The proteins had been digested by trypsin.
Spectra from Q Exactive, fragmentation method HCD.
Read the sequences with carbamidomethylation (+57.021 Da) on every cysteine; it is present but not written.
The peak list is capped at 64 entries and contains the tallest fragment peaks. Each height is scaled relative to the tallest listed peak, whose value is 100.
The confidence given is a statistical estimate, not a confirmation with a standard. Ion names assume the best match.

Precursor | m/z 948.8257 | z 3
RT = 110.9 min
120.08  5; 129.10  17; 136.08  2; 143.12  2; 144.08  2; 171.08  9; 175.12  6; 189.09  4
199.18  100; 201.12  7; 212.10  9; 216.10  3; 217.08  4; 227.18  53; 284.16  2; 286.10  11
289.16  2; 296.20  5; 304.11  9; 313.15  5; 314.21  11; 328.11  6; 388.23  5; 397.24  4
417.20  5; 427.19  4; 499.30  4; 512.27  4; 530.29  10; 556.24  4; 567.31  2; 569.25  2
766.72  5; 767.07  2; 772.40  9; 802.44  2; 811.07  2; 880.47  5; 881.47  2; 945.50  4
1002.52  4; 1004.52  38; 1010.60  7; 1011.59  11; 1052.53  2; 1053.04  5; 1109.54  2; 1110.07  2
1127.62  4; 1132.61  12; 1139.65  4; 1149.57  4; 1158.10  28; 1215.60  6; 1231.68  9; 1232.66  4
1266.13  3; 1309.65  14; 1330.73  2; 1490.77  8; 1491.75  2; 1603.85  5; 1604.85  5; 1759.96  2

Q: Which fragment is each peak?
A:
ion	m/z
a2	199.18
b2	227.18
y8	1004.52
y20(2+)	1158.10
y23(2+)	1309.65
y9	1132.61
b3	314.21
int(STD-18)	286.10
b5	530.29
int(ST-18)	171.08
int(PN)	212.10
int(STD)	304.11
y10	1231.68
y12	1490.77
int(IS)	201.12
y21(2+)	1215.60
y1	175.12
y13 isotope	1604.85
b3-18	296.20
y13	1603.85
y15(2+)	880.47
y3	388.23
int(ISTD)	417.20
int(PNT)	313.15
int(TD)	217.08
b4-18	397.24
b5-18	512.27
y20-17(2+)	1149.57
int(PNTNE)	556.24
int(ST)	189.09
y22(2+)	1266.13
int(NT)	216.10
y2	289.16
y15	1759.96
imm(Y)	136.08
y13(2+)	802.44
y18(2+)	1052.53
y11	1330.73

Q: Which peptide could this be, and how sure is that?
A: IISTDPNTNEGVLCVVKPLNYEVNR, 99%

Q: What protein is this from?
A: Desmocollin-1 (DSC1, Q08554), residues 404 to 428.

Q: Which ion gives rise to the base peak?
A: mz=199.18; ion=a2; description=the first 2 residues (II), charge 1+, minus CO